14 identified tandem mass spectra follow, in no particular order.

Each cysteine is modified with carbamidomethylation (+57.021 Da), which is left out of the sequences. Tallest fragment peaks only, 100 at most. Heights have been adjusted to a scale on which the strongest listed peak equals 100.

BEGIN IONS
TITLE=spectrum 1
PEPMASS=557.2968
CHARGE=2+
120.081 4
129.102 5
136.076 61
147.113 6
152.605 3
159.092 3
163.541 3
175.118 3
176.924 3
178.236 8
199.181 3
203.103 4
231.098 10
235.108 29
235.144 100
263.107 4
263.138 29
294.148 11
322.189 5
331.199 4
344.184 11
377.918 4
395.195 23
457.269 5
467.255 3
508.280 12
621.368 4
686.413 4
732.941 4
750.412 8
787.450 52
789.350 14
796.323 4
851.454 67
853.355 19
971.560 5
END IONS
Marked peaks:
- 129.102: y1-H2O
- 136.076: immonium Y
- 147.113: y1
- 203.103: internal-TE-CO
- 231.098: internal-TE
- 235.144: a2
- 263.138: b2
- 294.148: y2
- 331.199: y3-CH4SO
- 344.184: internal-TEI
- 395.195: y3
- 457.269: internal-TEII
- 467.255: y8-NH3++
- 508.280: y4
- 621.368: y5
- 686.413: y6-CH4SO
- 750.412: y6
- 851.454: y7
Peptide: YVTEIITM(+15.99)K - 99%
Chemical formula: C50H84N10O16S; Monoisotopic mass: 1112.5787 Da; Species: Trichoplusia ni

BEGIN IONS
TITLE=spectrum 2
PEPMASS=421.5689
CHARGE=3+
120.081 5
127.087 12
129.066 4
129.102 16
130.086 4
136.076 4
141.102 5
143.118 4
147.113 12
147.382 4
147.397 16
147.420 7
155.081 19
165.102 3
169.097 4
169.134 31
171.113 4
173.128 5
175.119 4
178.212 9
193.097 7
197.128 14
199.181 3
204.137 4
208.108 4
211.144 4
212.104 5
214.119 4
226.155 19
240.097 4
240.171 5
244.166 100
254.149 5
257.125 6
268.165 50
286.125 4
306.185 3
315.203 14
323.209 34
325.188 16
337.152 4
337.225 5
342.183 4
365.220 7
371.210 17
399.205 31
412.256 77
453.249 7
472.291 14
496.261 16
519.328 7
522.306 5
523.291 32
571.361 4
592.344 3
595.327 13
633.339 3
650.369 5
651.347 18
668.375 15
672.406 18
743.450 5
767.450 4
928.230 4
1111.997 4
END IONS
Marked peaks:
- 127.087: a2
- 129.102: y1-H2O
- 130.086: y1-NH3
- 141.102: internal-PA-CO
- 147.113: y1
- 155.081: b2
- 169.097: internal-PA
- 169.134: internal-PV-CO
- 197.128: internal-PV
- 211.144: internal-PL
- 226.155: y2-H2O
- 240.171: a3
- 244.166: y2
- 257.125: internal-QQ
- 268.165: b3
- 315.203: y3
- 325.188: internal-PVQ
- 342.183: internal-PLM
- 371.210: a4
- 399.205: b4
- 412.256: y4
- 453.249: internal-PVQQ
- 496.261: b5
- 523.291: y5-NH3
- 595.327: b6
- 651.347: y6-NH3
- 668.375: y6
- 767.450: y7
Peptide: GPLMPVQQPAPK - 99%
Chemical formula: C57H95N15O15S; Monoisotopic mass: 1261.6853 Da

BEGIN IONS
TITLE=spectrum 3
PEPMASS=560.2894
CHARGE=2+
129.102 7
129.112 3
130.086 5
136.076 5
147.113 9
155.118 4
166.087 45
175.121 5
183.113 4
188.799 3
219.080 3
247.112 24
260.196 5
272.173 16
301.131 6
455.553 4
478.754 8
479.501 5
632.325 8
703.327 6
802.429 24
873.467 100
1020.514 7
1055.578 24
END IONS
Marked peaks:
- 129.102: y1-H2O
- 130.086: y1-NH3
- 147.113: y1
- 183.113: b2-CH4SO
- 219.080: internal-M(+15.99)A
- 247.112: b2
- 260.196: y2
- 632.325: y5
- 802.429: y7
- 873.467: y8
- 1020.514: y9
Peptide: VM(+15.99)AGLNEEIK - 99%
Chemical formula: C47H82N12O17S; Monoisotopic mass: 1118.5642 Da

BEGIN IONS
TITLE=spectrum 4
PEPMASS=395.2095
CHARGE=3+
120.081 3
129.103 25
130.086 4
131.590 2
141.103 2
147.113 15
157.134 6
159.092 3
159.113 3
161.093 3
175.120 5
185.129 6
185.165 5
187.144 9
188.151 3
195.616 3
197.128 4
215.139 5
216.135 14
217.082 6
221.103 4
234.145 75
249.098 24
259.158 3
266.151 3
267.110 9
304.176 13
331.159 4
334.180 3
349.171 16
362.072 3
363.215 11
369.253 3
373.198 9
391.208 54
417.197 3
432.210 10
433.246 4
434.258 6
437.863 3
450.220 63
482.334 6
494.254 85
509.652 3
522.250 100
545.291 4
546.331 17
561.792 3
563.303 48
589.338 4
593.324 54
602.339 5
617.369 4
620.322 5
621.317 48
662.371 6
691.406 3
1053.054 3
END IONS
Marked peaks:
- 120.081: immonium F
- 129.103: y1-H2O
- 130.086: y1-NH3
- 147.113: y1
- 187.144: internal-IT-CO
- 197.128: internal-IT-H2O
- 215.139: internal-IT
- 216.135: y2-H2O
- 217.082: internal-TD
- 234.145: y2
- 304.176: b2
- 331.159: y3-H2O
- 349.171: y3
- 363.215: a3
- 373.198: b3-H2O
- 391.208: b3
- 417.197: internal-ITDS
- 432.210: y4-H2O
- 450.220: y4
- 494.254: a4
- 522.250: b4
- 545.291: y5-H2O
- 563.303: y5
- 593.324: a5
- 621.317: b5
- 662.371: y6
Peptide: RFSMVITDSK - 99%
Chemical formula: C51H86N14O16S; Monoisotopic mass: 1182.6067 Da; Species: Trichoplusia ni

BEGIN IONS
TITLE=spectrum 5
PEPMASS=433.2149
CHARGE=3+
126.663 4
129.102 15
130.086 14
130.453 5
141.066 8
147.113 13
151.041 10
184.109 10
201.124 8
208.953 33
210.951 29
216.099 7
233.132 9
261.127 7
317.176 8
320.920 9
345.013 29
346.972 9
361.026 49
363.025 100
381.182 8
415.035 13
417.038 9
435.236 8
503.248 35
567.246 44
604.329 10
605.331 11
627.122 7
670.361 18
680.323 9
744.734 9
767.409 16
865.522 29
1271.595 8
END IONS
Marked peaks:
- 129.102: y1-H2O
- 130.086: y1-NH3
- 147.113: y1
- 201.124: b2
- 381.182: y3
- 503.248: y5-CH4SO
- 567.246: y5
- 680.323: y6
Peptide: VTSTGTALGESM(+15.99)K - 90%
Chemical formula: C52H92N14O22S; Monoisotopic mass: 1296.6231 Da; Species: Trichoplusia ni

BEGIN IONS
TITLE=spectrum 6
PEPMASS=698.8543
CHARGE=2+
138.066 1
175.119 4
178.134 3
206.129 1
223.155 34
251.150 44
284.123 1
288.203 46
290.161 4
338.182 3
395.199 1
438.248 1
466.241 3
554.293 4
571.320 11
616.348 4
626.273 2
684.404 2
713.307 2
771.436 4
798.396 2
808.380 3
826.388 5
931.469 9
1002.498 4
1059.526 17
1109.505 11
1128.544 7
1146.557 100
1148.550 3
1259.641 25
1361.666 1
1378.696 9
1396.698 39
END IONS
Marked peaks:
- 175.119: y1
- 223.155: a2
- 251.150: b2
- 284.123: internal-PAD
- 288.203: y2
- 338.182: b3
- 438.248: a5
- 466.241: b5
- 554.293: y5-NH3
- 571.320: y5
- 626.273: b6
- 684.404: y6
- 713.307: b7
- 771.436: y7
- 798.396: a8
- 808.380: b8-H2O
- 826.388: b8
- 931.469: y8
- 1002.498: y9
- 1059.526: y10
- 1109.505: b11
- 1128.544: y11-H2O
- 1146.557: y11
- 1259.641: y12
- 1396.698: prec
Peptide: HLSGACSLPADLR - 99%
Chemical formula: C58H97N19O19S; Monoisotopic mass: 1395.6929 Da; Species: Trichoplusia ni

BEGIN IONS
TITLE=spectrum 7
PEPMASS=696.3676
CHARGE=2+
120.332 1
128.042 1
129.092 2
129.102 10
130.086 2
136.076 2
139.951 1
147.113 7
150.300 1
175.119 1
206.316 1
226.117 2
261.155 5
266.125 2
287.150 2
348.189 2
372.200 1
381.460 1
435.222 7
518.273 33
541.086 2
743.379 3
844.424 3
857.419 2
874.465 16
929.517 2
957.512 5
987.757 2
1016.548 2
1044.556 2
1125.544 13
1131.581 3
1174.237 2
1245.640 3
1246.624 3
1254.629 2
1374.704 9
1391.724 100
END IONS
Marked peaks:
- 129.102: y1-H2O
- 130.086: y1-NH3
- 147.113: y1
- 261.155: y2
- 287.150: b2-NH3
- 348.189: y3
- 372.200: b6++
- 435.222: y4
- 518.273: b4
- 743.379: b6
- 844.424: b7
- 857.419: y8-NH3
- 874.465: y8
- 929.517: a8
- 957.512: b8
- 1016.548: a9
- 1044.556: b9
- 1131.581: b10
- 1245.640: b11
- 1391.724: prec
Peptide: FRVDPQTLSSNK - 99%
Chemical formula: C60H98N18O20; Monoisotopic mass: 1390.7205 Da

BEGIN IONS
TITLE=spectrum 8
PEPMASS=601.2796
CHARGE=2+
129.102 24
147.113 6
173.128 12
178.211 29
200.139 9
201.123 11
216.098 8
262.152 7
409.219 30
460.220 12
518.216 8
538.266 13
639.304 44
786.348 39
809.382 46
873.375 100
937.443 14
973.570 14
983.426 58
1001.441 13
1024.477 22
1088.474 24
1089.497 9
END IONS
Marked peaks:
- 173.128: a2
- 201.123: b2
- 216.098: internal-SQ
- 262.152: y2
- 409.219: y3
- 538.266: y4
- 639.304: y5
- 786.348: y6
- 809.382: y7-CH4SO
- 873.375: y7
- 937.443: y8-CH4SO
- 983.426: y8-H2O
- 1001.441: y8
- 1024.477: y9-CH4SO
- 1088.474: y9
Peptide: LSQSM(+15.99)TEFSR - 99%
Chemical formula: C49H80N14O19S; Monoisotopic mass: 1200.5445 Da

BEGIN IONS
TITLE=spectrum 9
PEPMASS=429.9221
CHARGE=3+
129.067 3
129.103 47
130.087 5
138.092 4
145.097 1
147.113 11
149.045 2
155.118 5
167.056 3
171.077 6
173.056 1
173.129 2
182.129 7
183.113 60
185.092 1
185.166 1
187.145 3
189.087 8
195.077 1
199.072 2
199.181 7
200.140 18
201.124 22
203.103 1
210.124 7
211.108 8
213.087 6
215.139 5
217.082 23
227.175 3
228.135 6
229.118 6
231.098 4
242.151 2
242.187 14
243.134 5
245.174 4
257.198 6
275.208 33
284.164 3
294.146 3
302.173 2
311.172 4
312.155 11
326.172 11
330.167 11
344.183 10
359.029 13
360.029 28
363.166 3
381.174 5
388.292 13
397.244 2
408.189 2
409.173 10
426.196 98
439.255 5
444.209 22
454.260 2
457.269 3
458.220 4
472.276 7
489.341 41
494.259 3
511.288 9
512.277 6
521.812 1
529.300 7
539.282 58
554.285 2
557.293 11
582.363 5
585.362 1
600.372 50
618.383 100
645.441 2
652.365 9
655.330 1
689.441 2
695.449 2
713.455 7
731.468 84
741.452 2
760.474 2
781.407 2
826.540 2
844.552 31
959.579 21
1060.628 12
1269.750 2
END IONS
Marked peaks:
- 129.103: y1-H2O
- 130.087: y1-NH3
- 147.113: y1
- 173.129: internal-VT-CO
- 183.113: internal-VT-H2O
- 187.145: internal-TL-CO
- 189.087: internal-TD-CO
- 199.072: internal-TD-H2O
- 199.181: internal-II-CO
- 200.140: a2
- 201.124: internal-VT
- 203.103: internal-ET-CO
- 210.124: b2-H2O
- 211.108: b2-NH3
- 213.087: internal-ET-H2O
- 215.139: internal-TL
- 217.082: internal-TD
- 227.175: internal-II
- 228.135: b2
- 229.118: internal-DI
- 231.098: internal-ET
- 242.187: internal-LK
- 243.134: internal-IE
- 245.174: y4++
- 257.198: y2-H2O
- 275.208: y2
- 311.172: b3-H2O
- 312.155: b3-NH3
- 326.172: internal-IET-H2O
- 330.167: internal-TDI
- 344.183: internal-IET
- 388.292: y3
- 426.196: b4-H2O
- 444.209: b4
- 457.269: internal-IIET
- 472.276: internal-ETLK
- 489.341: y4
- 521.812: y9-H2O++
- 529.300: a5
- 539.282: b5-H2O
- 557.293: b5
- 600.372: y5-H2O
- 618.383: y5
- 652.365: b6-H2O
- 713.455: y6-H2O
- 731.468: y6
- 781.407: b7-H2O
- 826.540: y7-H2O
- 844.552: y7
- 959.579: y8
- 1060.628: y9
Peptide: QVTDIIETLKK - 99%
Chemical formula: C57H102N14O19; Monoisotopic mass: 1286.7446 Da

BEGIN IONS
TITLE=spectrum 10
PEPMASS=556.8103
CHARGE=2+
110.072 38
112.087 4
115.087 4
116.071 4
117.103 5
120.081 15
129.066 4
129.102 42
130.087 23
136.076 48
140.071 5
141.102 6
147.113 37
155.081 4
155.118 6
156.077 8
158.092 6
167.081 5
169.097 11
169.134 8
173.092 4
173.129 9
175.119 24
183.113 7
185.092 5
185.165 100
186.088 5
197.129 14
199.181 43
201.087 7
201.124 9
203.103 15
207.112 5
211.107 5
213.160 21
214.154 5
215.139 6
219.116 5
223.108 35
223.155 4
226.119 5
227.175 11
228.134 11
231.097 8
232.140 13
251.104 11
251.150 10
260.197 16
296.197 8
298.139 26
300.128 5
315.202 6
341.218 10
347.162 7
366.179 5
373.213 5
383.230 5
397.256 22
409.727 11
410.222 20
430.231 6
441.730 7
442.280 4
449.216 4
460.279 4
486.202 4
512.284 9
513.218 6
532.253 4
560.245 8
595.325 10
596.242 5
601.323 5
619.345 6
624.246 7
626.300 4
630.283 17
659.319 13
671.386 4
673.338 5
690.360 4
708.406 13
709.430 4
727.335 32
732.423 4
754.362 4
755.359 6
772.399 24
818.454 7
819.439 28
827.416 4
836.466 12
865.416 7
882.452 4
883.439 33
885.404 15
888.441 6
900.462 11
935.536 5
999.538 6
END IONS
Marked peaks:
- 110.072: immonium H
- 129.102: y1-H2O
- 130.087: y1-NH3
- 147.113: y1
- 185.165: a2
- 213.160: b2
- 260.197: y2
- 341.218: b3
- 366.179: internal-DHL
- 397.256: y3
- 441.730: y7-H2O++
- 512.284: y4
- 659.319: y5
- 708.406: y6-CH4SO
- 772.399: y6
- 836.466: y7-CH4SO
- 882.452: y7-H2O
- 883.439: y7-NH3
- 900.462: y7
- 935.536: y8-CH4SO
- 999.538: y8
Peptide: LVQLM(+15.99)DHLK - 99%
Chemical formula: C49H85N13O14S; Monoisotopic mass: 1111.6060 Da

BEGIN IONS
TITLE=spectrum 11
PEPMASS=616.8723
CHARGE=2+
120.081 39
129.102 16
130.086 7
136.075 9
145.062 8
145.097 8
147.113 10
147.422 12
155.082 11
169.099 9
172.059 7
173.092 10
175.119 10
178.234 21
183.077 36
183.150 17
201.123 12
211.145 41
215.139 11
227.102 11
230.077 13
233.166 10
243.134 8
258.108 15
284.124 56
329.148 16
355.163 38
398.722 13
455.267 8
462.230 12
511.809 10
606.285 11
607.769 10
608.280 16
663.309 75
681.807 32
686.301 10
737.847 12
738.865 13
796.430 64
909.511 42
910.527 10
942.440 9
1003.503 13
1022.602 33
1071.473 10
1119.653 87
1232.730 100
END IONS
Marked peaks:
- 175.119: y1
- 183.150: a2
- 211.145: b2
- 398.722: y6++
- 455.267: y7++
- 511.809: y8++
- 796.430: y6
- 909.511: y7
- 1022.602: y8
- 1119.653: y9
Peptide: LPILHEILER - 98%
Chemical formula: C57H97N15O15; Monoisotopic mass: 1231.7289 Da; Species: Trichoplusia ni

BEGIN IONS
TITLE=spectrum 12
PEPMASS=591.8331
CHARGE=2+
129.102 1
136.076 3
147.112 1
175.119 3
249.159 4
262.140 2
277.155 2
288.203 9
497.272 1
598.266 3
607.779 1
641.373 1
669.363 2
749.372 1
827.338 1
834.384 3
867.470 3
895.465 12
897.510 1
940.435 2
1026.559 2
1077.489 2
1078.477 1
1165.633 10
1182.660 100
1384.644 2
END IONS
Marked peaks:
- 175.119: y1
- 288.203: y2
- 497.272: y4-NH3
- 641.373: a6
- 669.363: b6
- 867.470: a8
- 895.465: b8
- 897.510: y8
- 1026.559: y9
- 1182.660: prec
Peptide: REGLNVPEIR - 99%
Chemical formula: C50H87N17O16; Monoisotopic mass: 1181.6517 Da

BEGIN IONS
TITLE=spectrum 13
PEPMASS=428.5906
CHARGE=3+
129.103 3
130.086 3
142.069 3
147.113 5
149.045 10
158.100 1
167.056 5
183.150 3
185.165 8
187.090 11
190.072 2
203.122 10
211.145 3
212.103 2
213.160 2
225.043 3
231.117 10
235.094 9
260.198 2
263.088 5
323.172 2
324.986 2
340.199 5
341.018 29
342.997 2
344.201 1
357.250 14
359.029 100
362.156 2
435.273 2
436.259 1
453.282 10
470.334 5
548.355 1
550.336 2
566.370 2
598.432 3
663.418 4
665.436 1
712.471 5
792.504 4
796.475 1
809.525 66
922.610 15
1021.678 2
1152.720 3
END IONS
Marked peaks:
- 129.103: y1-H2O
- 130.086: y1-NH3
- 147.113: y1
- 235.094: a2
- 260.198: y2
- 263.088: b2
- 340.199: internal-PNK
- 344.201: internal-MVL
- 357.250: y3
- 362.156: b3
- 453.282: internal-LPNK
- 470.334: y4
- 550.336: internal-PNKLP
- 598.432: y5
- 663.418: internal-PNKLPI
- 712.471: y6
- 792.504: y7-NH3
- 809.525: y7
- 922.610: y8
- 1021.678: y9
- 1152.720: y10
Peptide: MMVLPNKLPIK - 99%
Chemical formula: C59H106N14O13S2; Monoisotopic mass: 1282.7505 Da

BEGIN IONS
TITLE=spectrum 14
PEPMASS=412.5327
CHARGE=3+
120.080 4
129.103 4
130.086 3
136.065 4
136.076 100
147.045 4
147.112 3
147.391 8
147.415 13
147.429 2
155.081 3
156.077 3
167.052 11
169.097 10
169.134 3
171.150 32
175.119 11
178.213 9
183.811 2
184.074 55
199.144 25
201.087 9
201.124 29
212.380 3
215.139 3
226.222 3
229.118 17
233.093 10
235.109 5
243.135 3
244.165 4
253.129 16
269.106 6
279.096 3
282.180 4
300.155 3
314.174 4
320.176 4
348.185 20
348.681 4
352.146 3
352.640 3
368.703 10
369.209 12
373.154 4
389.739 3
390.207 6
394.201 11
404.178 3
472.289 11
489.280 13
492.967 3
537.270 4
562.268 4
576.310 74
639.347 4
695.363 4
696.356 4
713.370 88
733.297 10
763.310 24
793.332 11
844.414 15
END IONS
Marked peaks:
- 136.076: immonium Y
- 175.119: y1
- 201.124: internal-DL-CO
- 229.118: internal-DL
- 269.106: internal-MH
- 279.096: b2
- 348.185: y6-H2O++
- 348.681: y6-NH3++
- 390.207: y3
- 489.280: y4
- 576.310: y5
- 695.363: y6-H2O
- 696.356: y6-NH3
- 713.370: y6
- 844.414: y7
Peptide: YDLMHSVNTR - 99%
Chemical formula: C52H82N16O17S; Monoisotopic mass: 1234.5765 Da; Species: Trichoplusia ni

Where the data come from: Organisms in this study: Spodoptera frugiperda and Trichoplusia ni. The enzyme used for digestion was trypsin. The peak lists were processed by MaxQuant, which moves fragments of known charge to their 1+ m/z.